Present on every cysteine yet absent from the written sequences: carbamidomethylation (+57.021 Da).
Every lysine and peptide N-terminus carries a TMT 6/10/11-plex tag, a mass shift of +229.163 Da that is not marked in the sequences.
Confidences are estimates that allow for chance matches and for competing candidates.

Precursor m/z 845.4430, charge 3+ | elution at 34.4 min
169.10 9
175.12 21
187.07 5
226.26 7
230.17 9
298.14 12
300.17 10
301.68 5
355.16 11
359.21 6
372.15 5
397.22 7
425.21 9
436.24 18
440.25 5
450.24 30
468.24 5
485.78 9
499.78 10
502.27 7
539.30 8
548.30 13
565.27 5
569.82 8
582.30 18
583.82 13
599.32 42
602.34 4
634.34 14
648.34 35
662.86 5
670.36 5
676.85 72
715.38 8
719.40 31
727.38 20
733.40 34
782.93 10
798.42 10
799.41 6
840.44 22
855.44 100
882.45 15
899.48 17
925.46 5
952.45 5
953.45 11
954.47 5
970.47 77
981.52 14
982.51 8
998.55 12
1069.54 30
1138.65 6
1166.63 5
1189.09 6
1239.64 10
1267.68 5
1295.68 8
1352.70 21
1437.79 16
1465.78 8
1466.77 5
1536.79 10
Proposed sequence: ESRPAEVPAEGLVN(deam)GAGAPGGGGVR (confidence 0.99)
Modified residues: deamidation on N14
Precursor mass error: -0.6 ppm
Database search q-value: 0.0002
Protein match: EH domain-binding protein 1-like protein 1 (EHBP1L1, Q8N3D4)
Taxon: Homo sapiens
Ion assignments:
internal PA: 169.10
y1: 175.12
internal EG: 187.07
tag ion: 230.17
internal PAE: 298.14
y7++: 300.17
b3++: 301.68
internal PAEG: 355.16
b1: 359.21
internal PGGGGV: 425.21
b6++: 450.24
internal PAEGL: 468.24
b7++: 499.78
y6: 502.27
b8-H2O++: 539.30
b8++: 548.30
y7-NH3: 582.30
b9++: 583.82
y7: 599.32
b3: 602.34
b10++: 648.34
y8: 670.36
b11++: 676.85
y9: 727.38
b12++: 733.40
b13++: 782.93
y10: 798.42
b14++: 840.44
y11: 855.44
b6-NH3: 882.45
b6: 899.48
y12-NH3: 953.45
y12: 970.47
b7-NH3: 981.52
b7: 998.55
y13: 1069.54
b9: 1166.63
y15: 1239.64
a10: 1267.68
b10: 1295.68
b11: 1352.70
a12: 1437.79
b12: 1465.78

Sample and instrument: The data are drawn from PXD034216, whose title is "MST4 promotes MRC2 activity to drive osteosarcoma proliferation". The sample under study is from Homo sapiens. Recorded for this sample: strain: SaOS-2; material: osteosarcoma cells; tmt mix: MST4 overexpression and empty vector control, three replicates each. The digestion used trypsin. These are HCD spectra acquired on Orbitrap Fusion.